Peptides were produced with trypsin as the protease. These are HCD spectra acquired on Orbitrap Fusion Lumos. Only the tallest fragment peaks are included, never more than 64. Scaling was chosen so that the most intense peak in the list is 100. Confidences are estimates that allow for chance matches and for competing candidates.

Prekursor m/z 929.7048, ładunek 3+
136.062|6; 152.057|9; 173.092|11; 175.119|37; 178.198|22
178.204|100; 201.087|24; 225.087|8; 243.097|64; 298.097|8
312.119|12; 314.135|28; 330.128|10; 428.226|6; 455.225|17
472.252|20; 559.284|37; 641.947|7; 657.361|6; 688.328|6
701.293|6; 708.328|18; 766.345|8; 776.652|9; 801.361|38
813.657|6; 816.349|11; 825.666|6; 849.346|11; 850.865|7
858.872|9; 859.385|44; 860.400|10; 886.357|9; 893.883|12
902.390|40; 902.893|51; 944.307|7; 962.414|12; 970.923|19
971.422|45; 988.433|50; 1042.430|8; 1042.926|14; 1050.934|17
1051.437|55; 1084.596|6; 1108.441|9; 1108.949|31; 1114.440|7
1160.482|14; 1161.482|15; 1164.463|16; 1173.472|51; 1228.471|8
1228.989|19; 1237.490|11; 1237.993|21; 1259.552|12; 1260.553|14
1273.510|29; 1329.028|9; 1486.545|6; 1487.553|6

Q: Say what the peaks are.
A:
int EA-CO: 173.09
y1: 175.12
int EA: 201.09
b2-H2O: 225.09
b2: 243.10
int C(cam)H: 298.10
int EAE-H2O: 312.12
b3: 314.14
int EAE: 330.13
int DRVG: 428.23
y4-NH3: 455.23
y4: 472.25
y5: 559.28
y6: 688.33
y13++: 708.33
y15++: 801.36
y16++: 858.87
y8: 859.39
y17-NH3++: 893.88
y17++: 902.39
y17++ M+1: 902.89
y18-NH3++: 962.41
y18++: 970.92
y9: 988.43
y19-NH3++: 1042.43
y19-NH3++ M+1: 1042.93
y19++: 1050.93
y20++: 1108.44
y11: 1160.48
y11 M+1: 1161.48
y21-NH3++: 1164.46
y22-NH3++: 1228.99
y22++: 1237.49
y22++ M+1: 1237.99
y12: 1259.55
y12 M+1: 1260.55
y24-NH3++: 1329.03

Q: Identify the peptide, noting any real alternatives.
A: (ac)-AEAEEDC(cam)HSDADRVGDEGNESPAER
Match probability: 0.99